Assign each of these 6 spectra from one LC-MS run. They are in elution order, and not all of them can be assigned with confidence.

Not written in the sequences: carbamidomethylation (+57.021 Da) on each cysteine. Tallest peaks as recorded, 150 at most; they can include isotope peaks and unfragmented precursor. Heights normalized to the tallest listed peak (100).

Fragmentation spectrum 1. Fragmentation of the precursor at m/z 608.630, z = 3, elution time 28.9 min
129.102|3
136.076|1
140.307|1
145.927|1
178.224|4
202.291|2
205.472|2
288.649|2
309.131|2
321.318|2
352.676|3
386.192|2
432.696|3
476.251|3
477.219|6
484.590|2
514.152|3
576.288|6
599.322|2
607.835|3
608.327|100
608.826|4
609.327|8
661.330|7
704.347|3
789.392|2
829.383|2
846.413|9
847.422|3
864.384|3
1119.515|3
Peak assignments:
| m/z | ion |
|---|---|
| 846.413 | y8 |
| 661.330 | y6 |
| 576.288 | b6 |
| 477.219 | b5 |
| 847.422 | y8 isotope |
| 129.102 | y1-H2O |
| 864.384 | b8 |
| 432.696 | b8^2+ |
| 1119.515 | y10 |
| 704.347 | b7 |
| 476.251 | y4 |
| 352.676 | b7^2+ |
| 829.383 | y8-NH3 |
| 789.392 | y7 |
| 309.131 | b3 |
| 288.649 | b6^2+ |
| 386.192 | y7-H2O^2+ |
Sequences that fit: {"HGNPAVQCLGQGQSQNK with an M+1 precursor": "99%"}
Modified residues: only the fixed ones; Molecular formula: C73H119N27O26S; Calculated monoisotopic mass: 1821.8540 Da; Organism: Mus musculus

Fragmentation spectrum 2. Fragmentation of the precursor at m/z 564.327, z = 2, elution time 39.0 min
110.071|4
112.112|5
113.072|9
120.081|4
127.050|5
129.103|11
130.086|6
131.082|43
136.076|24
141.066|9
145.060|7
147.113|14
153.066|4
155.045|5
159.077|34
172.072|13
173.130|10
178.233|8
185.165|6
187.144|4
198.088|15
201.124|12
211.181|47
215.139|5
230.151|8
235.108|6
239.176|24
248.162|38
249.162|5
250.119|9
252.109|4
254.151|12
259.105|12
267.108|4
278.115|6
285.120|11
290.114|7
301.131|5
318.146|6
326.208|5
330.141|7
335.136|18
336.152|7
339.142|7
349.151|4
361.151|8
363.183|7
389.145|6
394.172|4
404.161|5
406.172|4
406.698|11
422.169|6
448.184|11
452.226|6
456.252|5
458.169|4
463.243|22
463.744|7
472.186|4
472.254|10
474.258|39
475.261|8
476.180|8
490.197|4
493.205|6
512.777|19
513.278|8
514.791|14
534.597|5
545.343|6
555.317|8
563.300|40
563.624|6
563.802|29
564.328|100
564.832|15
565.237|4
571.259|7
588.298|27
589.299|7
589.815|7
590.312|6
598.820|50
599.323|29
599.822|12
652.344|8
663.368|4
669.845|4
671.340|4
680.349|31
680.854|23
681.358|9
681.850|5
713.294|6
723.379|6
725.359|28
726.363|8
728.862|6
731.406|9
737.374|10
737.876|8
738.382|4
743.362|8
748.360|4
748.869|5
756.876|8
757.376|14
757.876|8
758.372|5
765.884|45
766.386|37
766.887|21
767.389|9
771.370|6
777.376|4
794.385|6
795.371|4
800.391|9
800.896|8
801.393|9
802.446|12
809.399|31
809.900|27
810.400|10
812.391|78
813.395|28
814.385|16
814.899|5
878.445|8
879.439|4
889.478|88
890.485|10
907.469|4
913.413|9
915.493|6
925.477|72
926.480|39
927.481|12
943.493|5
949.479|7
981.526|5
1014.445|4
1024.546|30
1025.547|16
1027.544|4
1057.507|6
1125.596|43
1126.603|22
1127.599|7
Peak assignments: none
Sequences that fit: no reliable match

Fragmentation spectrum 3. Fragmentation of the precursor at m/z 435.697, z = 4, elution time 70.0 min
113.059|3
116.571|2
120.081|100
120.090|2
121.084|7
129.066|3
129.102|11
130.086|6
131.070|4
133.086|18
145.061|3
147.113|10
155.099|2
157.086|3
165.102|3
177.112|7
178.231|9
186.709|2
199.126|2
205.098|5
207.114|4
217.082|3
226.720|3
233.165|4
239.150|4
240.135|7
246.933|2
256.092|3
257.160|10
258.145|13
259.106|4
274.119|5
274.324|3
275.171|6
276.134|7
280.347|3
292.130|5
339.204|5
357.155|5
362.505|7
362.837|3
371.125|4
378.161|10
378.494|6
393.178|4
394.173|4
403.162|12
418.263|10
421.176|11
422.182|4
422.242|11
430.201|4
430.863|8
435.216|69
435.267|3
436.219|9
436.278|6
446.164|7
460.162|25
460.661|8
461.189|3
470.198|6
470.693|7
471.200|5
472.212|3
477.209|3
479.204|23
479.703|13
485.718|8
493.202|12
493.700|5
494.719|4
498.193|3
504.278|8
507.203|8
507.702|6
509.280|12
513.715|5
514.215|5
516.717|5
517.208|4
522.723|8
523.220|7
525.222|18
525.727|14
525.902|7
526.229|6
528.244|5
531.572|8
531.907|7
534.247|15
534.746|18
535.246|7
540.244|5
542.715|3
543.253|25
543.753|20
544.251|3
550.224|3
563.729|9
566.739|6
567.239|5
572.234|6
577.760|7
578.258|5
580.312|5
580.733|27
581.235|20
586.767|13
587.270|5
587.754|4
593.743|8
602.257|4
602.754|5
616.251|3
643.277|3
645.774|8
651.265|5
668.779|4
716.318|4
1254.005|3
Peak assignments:
| m/z | ion |
|---|---|
| 120.081 | imm F |
| 543.253 | y9^2+ |
| 543.753 | y9^2+ isotope |
| 534.746 | y9-NH3^2+ |
| 534.247 | y9-H2O^2+ |
| 258.145 | y2-NH3 |
| 586.767 | y10^2+ |
| 509.280 | y4 |
| 403.162 | b4-H2O |
| 129.102 | y1-H2O |
| 421.176 | b4 |
| 422.242 | y3 |
| 147.113 | y1 |
| 257.160 | y2-H2O |
| 485.718 | y8-H2O^2+ |
| 121.084 | imm F isotope |
| 535.246 | y9-NH3^2+ isotope |
| 577.760 | y10-H2O^2+ |
| 275.171 | y2 |
| 130.086 | y1-NH3 |
| 587.270 | y10^2+ isotope |
| 292.130 | b3 |
| 578.258 | y10-H2O^2+ isotope |
| 580.312 | y5 |
| 205.098 | b2 |
| 274.119 | b3-H2O |
| 422.182 | b4 isotope |
| 494.719 | y8^2+ |
| 393.178 | a4 |
| 716.318 | y12-NH3^2+ |
| 550.224 | b5-H2O |
| 544.251 | y9^2+ 2nd isotope |
Sequences that fit: {"FGSEFSPELQASFQK plus a calcium ion in place of two protons (+37.947 Da), site not determined": "90%"}
Organism: Bos taurus

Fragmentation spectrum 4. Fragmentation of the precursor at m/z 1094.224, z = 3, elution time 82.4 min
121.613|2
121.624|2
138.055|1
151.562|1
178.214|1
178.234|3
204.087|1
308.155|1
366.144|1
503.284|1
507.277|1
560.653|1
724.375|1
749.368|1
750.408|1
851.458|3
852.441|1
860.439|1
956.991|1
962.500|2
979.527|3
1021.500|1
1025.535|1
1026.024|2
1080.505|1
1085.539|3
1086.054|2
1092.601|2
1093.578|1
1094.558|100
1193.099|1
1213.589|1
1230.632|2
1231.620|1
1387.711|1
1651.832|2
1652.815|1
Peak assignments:
| m/z | ion |
|---|---|
| 979.527 | y8 |
| 1085.539 | b10-NH3 |
| 851.458 | y7 |
| 1230.632 | b11 |
| 962.500 | y8-NH3 |
| 1092.601 | y9 |
| 1651.832 | y14 |
| 1213.589 | b11-NH3 |
| 1025.535 | y18^2+ |
| 749.368 | b14-H2O^2+ |
| 750.408 | y6 |
| 507.277 | b4 |
| 860.439 | b8 |
Sequences that fit: {"QHLQPGAQLEQPTSISEDDLIQTSFQQLK with an M+1 precursor": "85%", "another sequence or form": "15%"}
Modified residues: none; Molecular formula: C142H227N39O50; Calculated monoisotopic mass: 3278.6419 Da; Organism: Mus musculus

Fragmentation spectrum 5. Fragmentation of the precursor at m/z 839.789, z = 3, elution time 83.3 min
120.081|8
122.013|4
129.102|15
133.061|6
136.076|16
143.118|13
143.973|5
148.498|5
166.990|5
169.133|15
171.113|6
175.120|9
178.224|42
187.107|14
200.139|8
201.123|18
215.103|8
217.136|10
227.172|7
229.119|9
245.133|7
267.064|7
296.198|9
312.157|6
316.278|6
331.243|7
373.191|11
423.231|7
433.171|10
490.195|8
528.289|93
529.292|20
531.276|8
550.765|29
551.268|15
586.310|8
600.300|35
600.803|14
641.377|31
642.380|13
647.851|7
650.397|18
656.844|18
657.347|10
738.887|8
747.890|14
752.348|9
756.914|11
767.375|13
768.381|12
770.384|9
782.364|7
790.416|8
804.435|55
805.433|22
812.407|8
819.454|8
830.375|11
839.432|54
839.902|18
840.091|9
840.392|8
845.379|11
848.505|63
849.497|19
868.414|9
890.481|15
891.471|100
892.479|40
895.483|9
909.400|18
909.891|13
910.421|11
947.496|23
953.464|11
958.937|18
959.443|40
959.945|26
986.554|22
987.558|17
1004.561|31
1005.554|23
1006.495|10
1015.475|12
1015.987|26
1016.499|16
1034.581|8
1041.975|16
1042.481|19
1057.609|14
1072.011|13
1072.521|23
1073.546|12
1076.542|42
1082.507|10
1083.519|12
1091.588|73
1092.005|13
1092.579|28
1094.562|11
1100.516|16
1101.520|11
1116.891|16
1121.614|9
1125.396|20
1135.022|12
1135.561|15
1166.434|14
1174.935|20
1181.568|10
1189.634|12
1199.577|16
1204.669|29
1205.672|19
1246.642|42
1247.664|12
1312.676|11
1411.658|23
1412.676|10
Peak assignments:
| m/z | ion |
|---|---|
| 891.471 | y8 |
| 528.289 | y5 |
| 1091.588 | y10 |
| 804.435 | y7 |
| 892.479 | y8 isotope |
| 600.300 | b13^2+ |
| 641.377 | y6 |
| 1004.561 | y9 |
| 1204.669 | y11 |
| 550.765 | b12^2+ |
| 1072.521 | a12 |
| 986.554 | y9-H2O |
| 805.433 | y7 isotope |
| 529.292 | y5 isotope |
| 1205.672 | y11 isotope |
| 656.844 | b14^2+ |
| 987.558 | y9-H2O isotope |
| 1199.577 | b13 |
| 1100.516 | b12 |
| 136.076 | imm Y |
| 551.268 | b12^2+ isotope |
| 600.803 | b13^2+ isotope |
| 747.890 | b16-H2O^2+ |
| 642.380 | y6 isotope |
| 1083.519 | b12-H2O isotope |
| 1312.676 | b14 |
| 953.464 | b11-H2O |
| 1101.520 | b12 isotope |
| 657.347 | b14^2+ isotope |
| 1082.507 | b12-H2O |
| 1181.568 | b13-H2O |
| 175.120 | y1 |
| 531.276 | b5 |
Sequences that fit: {"TTAKEPSAGAGEVLLSISYLPAANR with an M+1 precursor": "90%"}
Modified residues: none; Molecular formula: C110H182N30O37; Calculated monoisotopic mass: 2515.3282 Da; Organism: Mus musculus

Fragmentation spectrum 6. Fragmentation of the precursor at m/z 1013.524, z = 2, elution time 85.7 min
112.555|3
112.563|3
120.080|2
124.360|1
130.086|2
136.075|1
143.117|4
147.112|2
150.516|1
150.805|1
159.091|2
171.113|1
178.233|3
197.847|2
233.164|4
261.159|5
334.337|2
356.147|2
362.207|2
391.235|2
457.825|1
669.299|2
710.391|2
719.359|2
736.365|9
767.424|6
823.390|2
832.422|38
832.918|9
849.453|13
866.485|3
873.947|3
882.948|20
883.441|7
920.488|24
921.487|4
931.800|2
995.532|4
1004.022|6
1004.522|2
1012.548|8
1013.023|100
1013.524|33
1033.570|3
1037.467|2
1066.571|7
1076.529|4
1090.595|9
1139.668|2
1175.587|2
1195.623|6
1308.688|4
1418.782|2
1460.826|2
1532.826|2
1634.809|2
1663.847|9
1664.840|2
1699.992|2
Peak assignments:
| m/z | ion |
|---|---|
| 1013.023 | prec^2+ |
| 832.422 | y14^2+ |
| 1013.524 | prec^2+ isotope |
| 882.948 | y15^2+ |
| 849.453 | y7-NH3 |
| 1663.847 | y14 |
| 832.918 | y14^2+ isotope |
| 736.365 | b13^2+ |
| 1066.571 | y9 |
| 1004.022 | prec-H2O^2+ |
| 1195.623 | y10 |
| 767.424 | y6 |
| 261.159 | b2 |
| 995.532 | y8 |
| 1308.688 | y11 |
| 233.164 | a2 |
| 873.947 | y15-H2O^2+ |
| 866.485 | y7 |
| 120.080 | imm F |
| 356.147 | PEE internal |
| 1664.840 | y14 isotope |
| 1004.522 | prec-H2O^2+ isotope |
| 147.112 | y1 |
| 362.207 | b3 |
| 1634.809 | b14 |
| 391.235 | y3 |
| 710.391 | y5 |
| 130.086 | y1-NH3 |
| 719.359 | y12^2+ |
| 136.075 | imm Y |
Sequences that fit: {"IFTPEELEAEVGRYPFK with an M+1 precursor": "99%"}
Modified residues: none; Molecular formula: C95H141N21O28; Calculated monoisotopic mass: 2024.0255 Da; Organism: Mus musculus

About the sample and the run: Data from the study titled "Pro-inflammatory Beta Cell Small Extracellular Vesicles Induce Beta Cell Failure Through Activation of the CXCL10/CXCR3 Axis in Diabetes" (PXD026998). Species: Mus musculus. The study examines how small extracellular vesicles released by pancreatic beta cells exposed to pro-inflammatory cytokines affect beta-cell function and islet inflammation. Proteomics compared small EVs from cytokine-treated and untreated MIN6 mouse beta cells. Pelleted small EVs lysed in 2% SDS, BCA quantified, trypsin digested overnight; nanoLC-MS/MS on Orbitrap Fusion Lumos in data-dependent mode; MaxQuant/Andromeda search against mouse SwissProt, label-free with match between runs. Recorded for this sample: strain: MIN6; material: small extracellular vesicles from beta cells. Peptides were produced with trypsin as the protease. Instrument used: Orbitrap Fusion Lumos. Fragmentation used: HCD.